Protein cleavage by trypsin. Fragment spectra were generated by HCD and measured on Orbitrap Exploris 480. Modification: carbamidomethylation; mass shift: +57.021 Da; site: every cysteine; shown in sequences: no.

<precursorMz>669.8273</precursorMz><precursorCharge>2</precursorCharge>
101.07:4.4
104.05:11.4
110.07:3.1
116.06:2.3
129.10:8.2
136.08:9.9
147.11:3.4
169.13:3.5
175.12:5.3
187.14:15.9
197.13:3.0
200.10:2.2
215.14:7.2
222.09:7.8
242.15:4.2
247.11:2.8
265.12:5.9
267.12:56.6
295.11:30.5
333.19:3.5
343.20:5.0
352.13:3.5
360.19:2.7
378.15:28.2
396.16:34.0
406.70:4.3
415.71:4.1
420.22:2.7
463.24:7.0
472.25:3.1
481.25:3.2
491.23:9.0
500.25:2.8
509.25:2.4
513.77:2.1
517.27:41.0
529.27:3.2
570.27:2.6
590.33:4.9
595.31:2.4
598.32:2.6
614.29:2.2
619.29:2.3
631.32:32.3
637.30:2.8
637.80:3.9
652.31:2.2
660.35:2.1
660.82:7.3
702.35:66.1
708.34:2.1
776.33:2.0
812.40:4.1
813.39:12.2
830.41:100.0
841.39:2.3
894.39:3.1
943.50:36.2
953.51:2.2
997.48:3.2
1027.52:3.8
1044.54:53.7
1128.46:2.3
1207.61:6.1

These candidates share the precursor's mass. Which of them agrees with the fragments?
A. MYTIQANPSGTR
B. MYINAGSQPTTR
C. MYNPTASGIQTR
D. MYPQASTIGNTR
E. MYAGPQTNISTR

MYTIQANPSGTR, listed as A. Matched b and y ions: 17 for A, 4 for B, 4 for C, 4 for D and 5 for E.

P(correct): 99%
Peak labels:
175.12	y1 +R
333.19	y3 +GT
420.22	y4 +S
517.27	y5 +P
631.32	y6 +N
702.35	y7 +A
830.41	y8 +Q
415.71	y8(2+)
943.50	y9 +I
472.25	y9(2+)
1044.54	y10 +T
1207.61	y11 +Y
295.11	b2 +MY
396.16	b3 +T
509.25	b4 +I
637.30	b5 +Q
708.34	b6 +A
500.25	y5-NH3
614.29	y6-NH3
812.40	y8-H2O
813.39	y8-NH3
406.70	y8-H2O(2+)
1027.52	y10-NH3
513.77	y10-H2O(2+)
595.31	y11-H2O(2+)
378.15	b3-H2O
491.23	b4-H2O
619.29	b5-H2O
267.12	a2
481.25	a4
660.82	precursor-H2O(2+)
187.14	TI-CO internal
197.13	TI-H2O internal
200.10	QA internal
215.14	TI internal
242.15	IQ internal
247.11	YT-H2O internal
265.12	YT internal
343.20	TIQ internal
101.07	imm(Q)
104.05	imm(M)
136.08	imm(Y)